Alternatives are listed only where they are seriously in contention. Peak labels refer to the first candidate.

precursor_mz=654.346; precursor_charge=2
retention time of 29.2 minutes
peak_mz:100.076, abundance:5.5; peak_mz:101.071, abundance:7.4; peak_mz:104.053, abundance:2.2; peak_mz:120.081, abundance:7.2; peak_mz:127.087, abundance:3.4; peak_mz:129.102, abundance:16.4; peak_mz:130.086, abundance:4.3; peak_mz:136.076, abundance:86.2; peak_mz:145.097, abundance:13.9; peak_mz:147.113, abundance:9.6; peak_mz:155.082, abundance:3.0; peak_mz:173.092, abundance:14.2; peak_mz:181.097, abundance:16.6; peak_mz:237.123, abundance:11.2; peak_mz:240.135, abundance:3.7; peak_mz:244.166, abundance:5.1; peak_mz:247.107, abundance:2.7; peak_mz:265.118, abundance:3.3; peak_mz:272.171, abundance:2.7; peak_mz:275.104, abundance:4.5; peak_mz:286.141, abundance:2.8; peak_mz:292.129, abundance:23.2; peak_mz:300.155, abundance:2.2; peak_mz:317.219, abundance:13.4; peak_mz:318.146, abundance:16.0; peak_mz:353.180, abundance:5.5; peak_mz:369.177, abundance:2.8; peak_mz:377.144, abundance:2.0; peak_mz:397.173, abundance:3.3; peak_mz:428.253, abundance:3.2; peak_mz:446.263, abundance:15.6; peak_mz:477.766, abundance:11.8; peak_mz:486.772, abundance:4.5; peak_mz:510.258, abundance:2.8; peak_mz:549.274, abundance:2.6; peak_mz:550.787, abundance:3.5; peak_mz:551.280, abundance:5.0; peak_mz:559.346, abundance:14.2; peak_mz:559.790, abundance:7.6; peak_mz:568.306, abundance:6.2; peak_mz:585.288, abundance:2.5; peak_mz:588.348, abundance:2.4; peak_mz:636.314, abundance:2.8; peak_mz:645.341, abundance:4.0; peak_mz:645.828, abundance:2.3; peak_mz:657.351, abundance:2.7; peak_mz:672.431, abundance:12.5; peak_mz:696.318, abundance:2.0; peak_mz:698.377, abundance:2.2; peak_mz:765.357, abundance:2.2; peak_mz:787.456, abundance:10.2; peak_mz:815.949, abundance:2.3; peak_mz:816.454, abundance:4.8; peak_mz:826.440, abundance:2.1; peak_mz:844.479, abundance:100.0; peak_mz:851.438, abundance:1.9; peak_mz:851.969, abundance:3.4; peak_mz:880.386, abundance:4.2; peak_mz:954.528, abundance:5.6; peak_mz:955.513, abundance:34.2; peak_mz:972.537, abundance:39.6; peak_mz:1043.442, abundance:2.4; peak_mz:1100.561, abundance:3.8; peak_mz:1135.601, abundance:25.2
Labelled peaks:
- 147.113: y1 +K
- 317.219: y3 +GL
- 446.263: y4 +E
- 559.346: y5 +I
- 672.431: y6 +I
- 787.456: y7 +D
- 844.479: y8 +G
- 972.537: y9 +Q
- 486.772: y9(2+)
- 1135.601: y10 +Y
- 568.306: y10(2+)
- 173.092: b2 +AT
- 129.102: y1-H2O
- 130.086: y1-NH3
- 428.253: y4-H2O
- 954.528: y9-H2O
- 955.513: y9-NH3
- 477.766: y9-H2O(2+)
- 559.790: y10-NH3(2+)
- 155.082: b2-H2O
- 318.146: b3-H2O
- 145.097: a2
- 645.341: p-H2O(2+)
- 645.828: p-NH3(2+)
- 237.123: int(TY-CO)
- 247.107: int(TY-H2O)
- 265.118: int(TY)
- 286.141: int(GDI)
- 292.129: int(YQ)
- 300.155: int(IEG)
- 101.071: imm Q
- 136.076: imm Y
Top hit: ATYQGDIIEGLK, secure, 99%
Formula: C58H94N14O20
Calculated monoisotopic mass: 1306.6769 Da
Share of listed intensity explained: 81%
From protein: UspA domain-containing protein (Celly_1213, F0RG75)
Residues: 80-91
Residues whose order the peaks leave open: A1-T2, G10-L11

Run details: Organisms in this study: Cellulophaga lytica and Pseudosulfitobacter pseudonitzschiae. Conditions of this sample: material: cells from agar colonies; medium: RMAR agar (1.2% agar). Protease for the digest: trypsin. MS instrument: Orbitrap Exploris 480 | fragmentation: HCD.